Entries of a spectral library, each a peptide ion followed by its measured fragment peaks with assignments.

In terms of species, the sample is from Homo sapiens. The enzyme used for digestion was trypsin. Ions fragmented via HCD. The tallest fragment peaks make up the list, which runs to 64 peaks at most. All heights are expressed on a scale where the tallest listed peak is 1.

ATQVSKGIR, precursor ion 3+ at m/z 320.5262
100.076/0.21
101.071/0.12 (immonium Q)
104.053/0.06
110.060/0.10
110.071/0.24
115.087/0.06
116.071/0.06
119.082/0.26
120.081/0.14
127.087/0.14
129.066/0.11
129.102/0.73
130.086/0.12
136.076/0.34
137.104/0.10
137.116/0.19
141.102/0.06
143.118/0.42
145.097/0.22 (a2+)
147.113/0.17
155.081/0.11 (b2-H2O+)
155.128/0.13
158.092/0.12 (y1-NH3+)
159.076/0.06
171.113/0.11
173.092/0.10 (b2+)
173.129/0.13
175.119/0.53 (y1+)
182.129/0.20
183.113/0.32
185.114/0.11
185.128/0.16
195.076/0.12
197.128/0.15
198.620/0.09
200.139/0.17
210.124/0.06
211.107/0.05
212.102/0.09
212.149/0.09
215.139/0.11
216.134/0.13
230.113/0.33
240.097/0.11
280.679/0.12 (y5++)
288.203/0.08 (y2+)
299.180/0.11
310.180/0.07
322.187/0.09
327.202/0.06
330.213/0.06 (y6++)
345.224/0.60 (y3+)
367.196/0.05
374.215/0.08
385.238/0.27 (y7-H2O++)
385.731/0.29 (y7-NH3++)
396.232/0.10
468.245/0.18
473.319/0.23 (y4+)
487.298/0.10
543.327/0.09 (y5-NH3+)
560.351/1.00 (y5+)
642.399/0.05 (y6-NH3+)
659.419/0.60 (y6+)
Reliability: almost certain, 99%